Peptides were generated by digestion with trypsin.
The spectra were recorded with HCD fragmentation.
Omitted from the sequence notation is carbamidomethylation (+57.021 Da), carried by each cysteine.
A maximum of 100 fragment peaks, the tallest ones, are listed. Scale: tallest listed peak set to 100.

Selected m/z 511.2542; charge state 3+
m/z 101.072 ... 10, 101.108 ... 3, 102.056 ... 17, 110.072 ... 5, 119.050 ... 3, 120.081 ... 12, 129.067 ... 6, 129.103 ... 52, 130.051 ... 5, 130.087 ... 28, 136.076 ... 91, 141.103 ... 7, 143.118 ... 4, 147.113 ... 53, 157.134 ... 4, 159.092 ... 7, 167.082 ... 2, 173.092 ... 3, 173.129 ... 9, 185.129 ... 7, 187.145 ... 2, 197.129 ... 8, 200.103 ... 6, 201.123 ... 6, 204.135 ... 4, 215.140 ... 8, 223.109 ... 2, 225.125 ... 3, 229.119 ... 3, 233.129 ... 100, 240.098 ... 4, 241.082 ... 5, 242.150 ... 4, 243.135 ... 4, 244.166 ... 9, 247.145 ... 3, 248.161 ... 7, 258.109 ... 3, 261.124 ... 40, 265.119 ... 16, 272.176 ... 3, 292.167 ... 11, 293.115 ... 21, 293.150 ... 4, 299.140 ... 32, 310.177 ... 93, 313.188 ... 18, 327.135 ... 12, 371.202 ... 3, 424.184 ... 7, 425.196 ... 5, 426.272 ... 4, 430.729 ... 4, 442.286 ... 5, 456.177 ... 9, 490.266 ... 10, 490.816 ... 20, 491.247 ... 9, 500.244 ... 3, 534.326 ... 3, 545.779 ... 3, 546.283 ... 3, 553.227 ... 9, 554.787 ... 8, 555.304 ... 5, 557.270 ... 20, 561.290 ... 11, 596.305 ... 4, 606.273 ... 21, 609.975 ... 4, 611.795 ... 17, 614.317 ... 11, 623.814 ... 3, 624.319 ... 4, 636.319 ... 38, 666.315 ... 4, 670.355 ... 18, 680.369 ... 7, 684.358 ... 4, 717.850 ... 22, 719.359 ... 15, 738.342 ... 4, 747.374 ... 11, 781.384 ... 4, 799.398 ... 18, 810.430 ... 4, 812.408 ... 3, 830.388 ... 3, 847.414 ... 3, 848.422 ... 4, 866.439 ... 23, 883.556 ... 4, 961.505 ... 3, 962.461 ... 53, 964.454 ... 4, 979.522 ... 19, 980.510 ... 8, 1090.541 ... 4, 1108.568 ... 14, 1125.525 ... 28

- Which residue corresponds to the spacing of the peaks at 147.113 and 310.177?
  Observed 163.064, residue mass 163.063, matched to tyrosine (Y).

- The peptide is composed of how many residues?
  Residue count: 12.

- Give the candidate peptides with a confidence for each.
  PYYEIGERVDYK (confident, 99%)

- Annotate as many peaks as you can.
  - imm. K, 101.108
- imm. E, 102.056
- y1-H2O, 129.103
- y1-NH3, 130.087
- imm. Y, 136.076
- y1, 147.113
- int(EI-CO), 215.140
- int(EI-H2O), 225.125
- a2, 233.129
- int(EI), 243.135
- b2, 261.124
- int(YE-CO), 265.119
- y2-H2O, 292.167
- int(YE), 293.115
- y2-NH3, 293.150
- int(YY-CO), 299.140
- y2, 310.177
- int(YY), 327.135
- int(RVD), 371.202
- b3, 424.184
- int(YYE), 456.177
- y8(2+), 490.266
- int(ERVD), 500.244
- y9-H2O(2+), 545.779
- y9-H2O(2+) 13C, 546.283
- b4, 553.227
- y9(2+), 554.787
- b10(2+), 611.795
- y10(2+), 636.319
- b5, 666.315
- y5, 680.369
- y11(2+), 717.850
- y7-H2O, 848.422
- y7, 866.439
- y8-H2O, 961.505
- y8, 979.522
- y9, 1108.568